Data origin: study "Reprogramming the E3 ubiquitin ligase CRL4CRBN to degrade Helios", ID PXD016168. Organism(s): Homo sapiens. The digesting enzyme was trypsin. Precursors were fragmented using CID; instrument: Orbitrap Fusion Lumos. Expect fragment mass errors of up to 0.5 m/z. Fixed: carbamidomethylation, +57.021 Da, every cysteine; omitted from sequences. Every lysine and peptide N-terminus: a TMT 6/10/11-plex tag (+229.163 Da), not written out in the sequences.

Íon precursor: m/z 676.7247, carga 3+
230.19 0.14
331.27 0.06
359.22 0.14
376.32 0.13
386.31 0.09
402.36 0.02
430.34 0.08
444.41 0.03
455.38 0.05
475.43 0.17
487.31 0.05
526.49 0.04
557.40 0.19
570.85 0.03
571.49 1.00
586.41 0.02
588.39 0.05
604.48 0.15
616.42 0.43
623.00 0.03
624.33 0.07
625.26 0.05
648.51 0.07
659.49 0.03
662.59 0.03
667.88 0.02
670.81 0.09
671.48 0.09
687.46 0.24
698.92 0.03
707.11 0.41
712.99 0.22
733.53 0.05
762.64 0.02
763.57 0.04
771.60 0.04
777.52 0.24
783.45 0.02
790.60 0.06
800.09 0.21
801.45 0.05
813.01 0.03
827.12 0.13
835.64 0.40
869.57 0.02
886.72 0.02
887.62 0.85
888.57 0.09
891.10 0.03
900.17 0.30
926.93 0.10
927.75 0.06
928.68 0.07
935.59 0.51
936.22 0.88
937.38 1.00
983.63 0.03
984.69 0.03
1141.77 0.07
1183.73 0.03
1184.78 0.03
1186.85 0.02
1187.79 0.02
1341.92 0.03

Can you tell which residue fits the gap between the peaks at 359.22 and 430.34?
A residue mass of 71.04, that of alanine (A), matches the observed gap of 71.12.

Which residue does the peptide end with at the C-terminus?
Lysine (K)

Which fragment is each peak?
376.32 (y1) | 475.43 (y2) | 604.48 (y3) | 733.53 (y4) | 790.60 (y5) | 887.62 (y6) | 444.41 (y6(2+)) | 623.00 (y7(2+)) | 1341.92 (y8) | 671.48 (y8(2+)) | 707.11 (y9(2+)) | 771.60 (y10(2+)) | 800.09 (y11(2+)) | 835.64 (y12(2+)) | 557.40 (y12(3+)) | 359.22 (b1) | 430.34 (b2) | 487.31 (b3) | 616.42 (b4) | 687.46 (b5) | 1141.77 (b7) | 571.49 (b7(2+)) | 648.51 (b9(2+)) | 712.99 (b10(2+)) | 777.52 (b11(2+)) | 827.12 (b12(2+)) | 586.41 (y3-H2O) | 869.57 (y6-H2O) | 662.59 (y8-H2O(2+)) | 762.64 (y10-H2O(2+)) | 331.27 (a1) | 402.36 (a2) | 588.39 (a4) | 659.49 (a5) | 670.81 (p-H2O(3+)) | 888.57 (y6 isotope)

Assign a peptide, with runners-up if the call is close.
1. EAGEAPKPGEEVK, probability 0.99

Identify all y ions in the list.
y1, y2, y3, y4, y5, y6, y7, y8, y9, y10, y11 and y12.